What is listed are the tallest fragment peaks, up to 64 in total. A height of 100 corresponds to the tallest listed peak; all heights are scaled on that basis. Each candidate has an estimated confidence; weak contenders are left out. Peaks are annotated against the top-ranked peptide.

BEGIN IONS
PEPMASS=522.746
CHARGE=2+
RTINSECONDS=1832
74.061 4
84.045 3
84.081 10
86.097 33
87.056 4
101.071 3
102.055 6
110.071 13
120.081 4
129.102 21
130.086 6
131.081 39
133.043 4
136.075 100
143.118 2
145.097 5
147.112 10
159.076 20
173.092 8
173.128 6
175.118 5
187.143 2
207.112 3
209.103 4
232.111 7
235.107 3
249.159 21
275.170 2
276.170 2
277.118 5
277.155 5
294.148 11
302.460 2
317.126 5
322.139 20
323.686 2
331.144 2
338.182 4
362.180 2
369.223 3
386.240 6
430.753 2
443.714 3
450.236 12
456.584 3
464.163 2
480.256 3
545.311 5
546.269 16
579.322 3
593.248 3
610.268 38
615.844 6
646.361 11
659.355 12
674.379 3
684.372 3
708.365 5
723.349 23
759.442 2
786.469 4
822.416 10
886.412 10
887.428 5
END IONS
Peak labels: 147.11 y1 +K, 294.15 y2 +M[Oxidation], 450.24 y4 +GV, 610.27 y5 +C[Carbamidomethyl], 723.35 y6 +L, 362.18 y6++, 886.41 y7 +Y, 443.71 y7++, 159.08 b2 +SA, 322.14 b3 +Y, 129.10 y1-H2O, 130.09 y1-NH3, 277.12 y2-NH3, 386.24 y4-CH4SO, 546.27 y5-CH4SO, 593.25 y5-NH3, 659.36 y6-CH4SO, 822.42 y7-CH4SO, 131.08 a2, 207.11 int. AY-CO, 235.11 int. AY, 249.16 int. YL-CO, 277.16 int. YL, 317.13 int. C[Carbamidomethyl]GV, 331.14 int. LC[Carbamidomethyl]G, 464.16 int. C[Carbamidomethyl]GVM[Oxidation], 84.08 imm. K-NH3, 86.10 imm. L/I, 133.04 imm. C(cam), 136.08 imm. Y
Peptide call: SAYLC[Carbamidomethyl]GVM[Oxidation]K
Est. probability: 0.99
Modifications: carbamidomethylation on C5 and oxidation on M8; Formula: C44H73N11O14S2; Cleavages seen: 6 of 8; Observed mass: 1043.477 Da

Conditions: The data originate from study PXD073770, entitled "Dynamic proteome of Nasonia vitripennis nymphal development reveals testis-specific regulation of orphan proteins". The sample was prepared from Nasonia vitripennis. Peptides were produced with trypsin as the protease. For these measurements the instrument was Q Exactive HF.